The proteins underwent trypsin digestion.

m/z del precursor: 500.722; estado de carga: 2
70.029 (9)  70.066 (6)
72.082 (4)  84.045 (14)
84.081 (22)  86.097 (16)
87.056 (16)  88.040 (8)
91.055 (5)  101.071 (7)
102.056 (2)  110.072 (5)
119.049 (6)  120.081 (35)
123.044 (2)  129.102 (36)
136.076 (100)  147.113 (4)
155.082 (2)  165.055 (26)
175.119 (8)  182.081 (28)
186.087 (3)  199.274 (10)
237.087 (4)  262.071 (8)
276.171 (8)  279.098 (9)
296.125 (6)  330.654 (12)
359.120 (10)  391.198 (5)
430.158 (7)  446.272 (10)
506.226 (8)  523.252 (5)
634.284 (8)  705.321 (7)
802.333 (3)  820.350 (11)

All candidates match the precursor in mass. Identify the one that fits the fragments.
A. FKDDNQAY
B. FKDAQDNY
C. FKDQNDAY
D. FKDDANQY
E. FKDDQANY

Choice E (FKDDQANY). Matched b and y ions stand at 4 for A, 5 for B, 3 for C, 4 for D and 7 for E.

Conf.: 0.99
Interpreted peaks: imm Q-NH3 = 84.05, imm K-NH3 = 84.08, imm N = 87.06, imm D = 88.04, imm Q = 101.07, imm F = 120.08, imm Y = 136.08, y(1) = 182.08, AN internal = 186.09, b(2) = 276.17, y(2)-NH3 = 279.10, y(2) = 296.13, DDQ internal = 359.12, b(3) = 391.20, DDQA internal = 430.16, b(4) = 506.23, b(5) = 634.28, b(6) = 705.32, b(7)-NH3 = 802.33